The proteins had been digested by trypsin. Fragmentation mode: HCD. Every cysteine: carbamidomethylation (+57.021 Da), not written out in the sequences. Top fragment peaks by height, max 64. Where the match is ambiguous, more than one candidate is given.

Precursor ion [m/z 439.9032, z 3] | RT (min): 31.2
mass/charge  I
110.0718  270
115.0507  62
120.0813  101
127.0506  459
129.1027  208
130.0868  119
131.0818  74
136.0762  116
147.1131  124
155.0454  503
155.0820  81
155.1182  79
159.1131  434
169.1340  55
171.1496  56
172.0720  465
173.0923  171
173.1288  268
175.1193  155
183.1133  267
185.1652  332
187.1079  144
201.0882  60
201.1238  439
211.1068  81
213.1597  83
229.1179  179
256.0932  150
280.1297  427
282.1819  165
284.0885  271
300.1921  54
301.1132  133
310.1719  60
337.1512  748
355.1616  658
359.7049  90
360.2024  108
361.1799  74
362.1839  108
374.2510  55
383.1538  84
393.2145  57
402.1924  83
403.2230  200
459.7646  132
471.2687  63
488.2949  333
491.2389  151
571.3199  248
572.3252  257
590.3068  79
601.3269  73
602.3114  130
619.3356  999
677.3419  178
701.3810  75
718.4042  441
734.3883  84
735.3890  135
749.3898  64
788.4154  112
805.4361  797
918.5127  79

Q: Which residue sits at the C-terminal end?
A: Lysine, K.

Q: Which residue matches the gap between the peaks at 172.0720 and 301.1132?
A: The gap equals 129.0412 and corresponds to glutamate (E), which has a residue mass of 129.0426.

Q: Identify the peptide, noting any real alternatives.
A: GNEVISVMNRAK
Conf.: 0.99
Next best: n/a

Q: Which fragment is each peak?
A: y5 (619.3356), y7 (805.4361), b2-NH3 (155.0454), b2 (172.0720), y6 (718.4042), y2-NH3 (201.1238), internal-SV-CO (159.1131), y4 (488.2949), internal-VI-CO (185.1652), b3-NH3 (284.0885), y1-H2O (129.1027), y7(2+) (403.2230), internal-EV (229.1179), internal-VIS-H2O (282.1819), internal-SV (187.1079), b3 (301.1132), y8(2+) (459.7646), y5-NH3 (602.3114), y1 (147.1131), y1-NH3 (130.0868), y7-NH3 (788.4154), y6(2+) (359.7049), b4-NH3 (383.1538), internal-VI (213.1597), internal-MNR (402.1924), internal-EV-H2O (211.1068), y8 (918.5127), y6-NH3 (701.3810), y4-NH3 (471.2687), y5(2+) (310.1719), y3 (374.2510), internal-VIS (300.1921)

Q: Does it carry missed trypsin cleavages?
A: 1 missed, following R10.

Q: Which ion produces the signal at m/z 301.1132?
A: The ion observed at m/z 301.1132 is b3. It represents the first 3 residues (GNE), charge 1+.